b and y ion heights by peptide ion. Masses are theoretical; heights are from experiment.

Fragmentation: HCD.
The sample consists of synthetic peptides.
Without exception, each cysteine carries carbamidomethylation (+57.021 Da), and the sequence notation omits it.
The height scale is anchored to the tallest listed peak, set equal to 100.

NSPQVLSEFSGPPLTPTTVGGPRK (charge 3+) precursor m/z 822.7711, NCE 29
(912.5261, 100) (y9);
(660.8853, 62) (y13^2+);
(914.4836, 40) (y18^2+);
(1223.7107, 31) (y12);
(1013.5738, 30) (y10);
(456.7667, 25) (y9^2+);
(1133.1155, 23) (y22^2+);
(971.0256, 21) (y19^2+);
(1020.5599, 21) (y20^2+);
(689.3961, 21) (y14^2+);
(514.3096, 20) (y5);
(806.4463, 18) (y16^2+);
(1320.7634, 15) (y13);
(732.9121, 15) (y15^2+);
(526.2620, 13) (b5);
(202.0822, 12) (b2);
(1377.7849, 11) (y14);
(507.2906, 10) (y10^2+);
(613.3780, 9) (y6);
(427.1936, 8) (b4);
(714.4257, 8) (y7);
(639.3461, 7) (b6);
(1126.6578, 7) (y11);
(1464.8169, 7) (y15);
(299.1350, 7) (b3);
(815.4734, 6) (y8);
(870.9676, 6) (y17^2+);
(147.1128, 5) (y1);
(1084.5891, 4) (y21^2+);
(612.3589, 4) (y12^2+);
(1002.4891, 4) (b9);
(400.2667, 3) (y3);
(1146.5426, 3) (b11);
(855.4207, 2) (b8);
(408.2403, 2) (y8^2+);
(1827.9600, 2) (y18)

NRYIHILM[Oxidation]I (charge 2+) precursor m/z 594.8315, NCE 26
(529.2842, 100) (b8^2+);
(455.7665, 47) (b7^2+);
(279.1373, 47) (y2);
(910.5258, 46) (b7);
(797.4417, 42) (b6);
(399.2245, 38) (b6^2+);
(342.6824, 28) (b5^2+);
(684.3576, 28) (b5);
(547.2987, 20) (b4);
(642.3643, 19) (y5);
(392.2214, 18) (y3);
(505.3054, 9) (y4);
(132.1019, 7) (y1)

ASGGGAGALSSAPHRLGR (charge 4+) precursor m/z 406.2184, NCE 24
(490.7729, 100) (y9^2+);
(547.3149, 34) (y10^2+);
(447.2568, 26) (y8^2+);
(611.3442, 23) (y12^2+);
(368.2223, 9) (y6^2+);
(529.2365, 9) (b8);
(582.8334, 7) (y11^2+);
(403.7408, 6) (y7^2+);
(458.1994, 6) (b7);
(159.0764, 5) (b2);
(365.2123, 3) (y10^3+);
(327.5177, 3) (y9^3+);
(675.3735, 3) (y14^2+);
(646.8627, 3) (y13^2+);
(330.1408, 2) (b5);
(703.8842, 2) (y15^2+);
(642.3206, 1) (b9);
(488.5991, 1) (y16^3+);
(517.6097, 1) (y17^3+);
(401.1779, 1) (b6);
(407.8985, 1) (y12^3+);
(732.3950, 1) (y16^2+);
(450.5847, 1) (y14^3+);
(175.1190, 1) (y1);
(469.5919, 1) (y15^3+);
(245.8173, 1) (y6^3+);
(345.2245, 1) (y3);
(431.5776, 1) (y13^3+);
(298.5070, 1) (y8^3+);
(319.6959, 1) (y5^2+);
(273.1194, 1) (b4);
(232.1404, 1) (y2);
(216.0979, 1) (b3)

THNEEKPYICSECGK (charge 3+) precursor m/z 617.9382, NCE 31
(239.1139, 100) (b2);
(807.3503, 70) (y13^2+);
(740.2702, 59) (y6);
(1113.4703, 54) (y9);
(853.3509, 34) (b14^2+);
(853.3542, 34) (y7);
(557.2388, 27) (y9^2+);
(580.2396, 26) (y5);
(364.1649, 24) (y3);
(611.2420, 21) (b5);
(1016.4176, 14) (y8);
(353.1568, 13) (b3);
(482.1994, 12) (b4);
(204.1343, 12) (y2);
(739.3369, 11) (b6);
(621.2863, 10) (y10^2+);
(500.2302, 10) (b8^2+);
(750.3289, 10) (y12^2+);
(147.1128, 9) (y1);
(556.7722, 7) (b9^2+);
(493.2075, 7) (y4);
(418.6985, 7) (b7^2+);
(685.8076, 6) (y11^2+);
(1241.5653, 3) (y10);
(636.7875, 3) (b10^2+);
(999.4531, 2) (b8);
(1370.6079, 2) (y11);
(370.6387, 2) (y6^2+);
(1112.5371, 2) (b9);
(744.8248, 2) (b12^2+);
(680.3035, 2) (b11^2+);
(427.1808, 1) (y7^2+);
(875.8798, 1) (y14^2+)